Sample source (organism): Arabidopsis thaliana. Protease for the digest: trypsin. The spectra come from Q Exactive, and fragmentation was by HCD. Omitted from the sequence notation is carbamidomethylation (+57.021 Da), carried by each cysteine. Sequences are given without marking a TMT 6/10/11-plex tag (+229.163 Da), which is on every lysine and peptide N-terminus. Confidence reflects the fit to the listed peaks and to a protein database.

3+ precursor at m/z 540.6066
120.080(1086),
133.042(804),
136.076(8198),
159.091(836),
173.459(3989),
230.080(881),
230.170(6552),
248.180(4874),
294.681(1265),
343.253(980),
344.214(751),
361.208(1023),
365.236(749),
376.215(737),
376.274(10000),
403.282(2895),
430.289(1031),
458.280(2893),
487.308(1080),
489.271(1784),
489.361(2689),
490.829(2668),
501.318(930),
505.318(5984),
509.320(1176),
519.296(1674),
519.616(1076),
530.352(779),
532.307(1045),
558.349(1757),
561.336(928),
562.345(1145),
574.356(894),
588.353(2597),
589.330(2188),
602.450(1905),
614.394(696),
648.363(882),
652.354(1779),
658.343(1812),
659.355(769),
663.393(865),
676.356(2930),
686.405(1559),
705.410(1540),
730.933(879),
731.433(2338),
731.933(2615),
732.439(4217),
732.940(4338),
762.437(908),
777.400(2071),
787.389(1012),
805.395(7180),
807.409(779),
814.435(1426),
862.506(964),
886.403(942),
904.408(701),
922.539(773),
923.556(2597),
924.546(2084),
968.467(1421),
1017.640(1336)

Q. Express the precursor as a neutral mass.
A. 1618.798 Da [(m/z − 1.00728) × 3].

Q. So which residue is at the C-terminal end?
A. K, lysine.

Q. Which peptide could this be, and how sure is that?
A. IDMSEYM[Oxidation]EK (prob. 0.99)

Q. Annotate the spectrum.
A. 376.27 y(1), 505.32 y(2), 652.35 y(3), 343.25 b(1), 458.28 b(2), 589.33 b(3), 676.36 b(4), 805.40 b(5), 968.47 b(6), 487.31 y(2)-H2O, 588.35 y(3)-CH4SO, 658.34 b(4)-H2O, 787.39 b(5)-H2O, 430.29 a(2), 561.34 a(3), 648.36 a(4), 777.40 a(5), 136.08 imm. Y, 230.17 whole tag

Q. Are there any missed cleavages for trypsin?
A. No missed sites.